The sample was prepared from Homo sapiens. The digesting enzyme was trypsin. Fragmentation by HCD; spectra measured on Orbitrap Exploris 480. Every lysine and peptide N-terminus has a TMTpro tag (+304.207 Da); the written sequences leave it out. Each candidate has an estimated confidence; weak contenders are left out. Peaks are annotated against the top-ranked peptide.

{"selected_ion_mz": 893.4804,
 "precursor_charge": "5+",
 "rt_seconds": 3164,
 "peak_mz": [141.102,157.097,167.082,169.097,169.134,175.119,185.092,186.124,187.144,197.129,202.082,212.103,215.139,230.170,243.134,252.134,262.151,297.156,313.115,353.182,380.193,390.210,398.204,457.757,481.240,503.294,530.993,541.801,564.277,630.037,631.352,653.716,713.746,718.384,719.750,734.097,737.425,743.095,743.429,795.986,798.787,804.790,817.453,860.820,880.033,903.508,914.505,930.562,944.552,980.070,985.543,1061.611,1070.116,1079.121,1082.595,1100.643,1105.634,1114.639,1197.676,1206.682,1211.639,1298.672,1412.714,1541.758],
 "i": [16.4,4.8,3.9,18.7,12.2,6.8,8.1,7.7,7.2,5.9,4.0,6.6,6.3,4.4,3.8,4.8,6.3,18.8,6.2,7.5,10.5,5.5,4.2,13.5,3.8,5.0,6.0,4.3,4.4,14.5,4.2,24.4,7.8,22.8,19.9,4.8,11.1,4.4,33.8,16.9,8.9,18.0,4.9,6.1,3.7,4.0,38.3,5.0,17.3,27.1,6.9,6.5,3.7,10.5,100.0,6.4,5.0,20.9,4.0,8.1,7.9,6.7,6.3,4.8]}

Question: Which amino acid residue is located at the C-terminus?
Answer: Arginine [R].

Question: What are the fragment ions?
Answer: 175.119 is y(1)+ +R | 262.151 is y(2)+ +S | 390.210 is y(3)+ +Q | 503.294 is y(4)+ +L | 631.352 is y(5)+ +Q | 718.384 is y(6)+ +S | 817.453 is y(7)+ +V | 914.505 is y(8)+ +P | 457.757 is y(8)++ | 985.543 is y(9)+ +A | 1082.595 is y(10)+ +P | 541.801 is y(10)++ | 1211.639 is y(11)+ +E | 1298.672 is y(12)+ +S | 1412.714 is y(13)+ +N | 1541.758 is y(14)+ +E | 930.562 is b(5)+ | 1061.611 is b(6)+ +M | 795.986 is b(8)++ +PK | 530.993 is b(8)+++ | 880.033 is b(10)++ +PA | 944.552 is b(11)++ +E | 630.037 is b(11)+++ | 980.070 is b(12)++ +A | 653.716 is b(12)+++ | 1079.121 is b(14)++ +PT | 719.750 is b(14)+++ | 1114.639 is b(15)++ +A | 743.429 is b(15)+++ | 1206.682 is b(17)++ +PS | 804.790 is b(17)+++ | 860.820 is b(19)+++ +PA | 903.508 is b(20)+++ +Q | 1070.116 is b(14)-H2O++ | 1105.634 is b(15)-H2O++ | 1197.676 is b(17)-H2O++ | 141.102 is int PA-CO | 157.097 is int PS-CO | 167.082 is int PS-H2O | 169.097 is int PA | 169.134 is int PV-CO | 185.092 is int PS | 187.144 is int TL-CO | 197.129 is int PV | 202.082 is int NS | 215.139 is int TL | 243.134 is int EI | 297.156 is int PAQ | 353.182 is int APSP | 398.204 is int PAQT | 481.240 is int PSPAQ

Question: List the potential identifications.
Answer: RVEIQMPKPAEAPTAPSPAQTLENSEPAPVSQLQSR [99%]

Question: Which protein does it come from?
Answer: Septin-9 (SEPTIN9, Q9UHD8), residues 187 to 222.

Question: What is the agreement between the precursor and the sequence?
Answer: Calculation gives m/z 893.4828, hence an error of -2.7 ppm.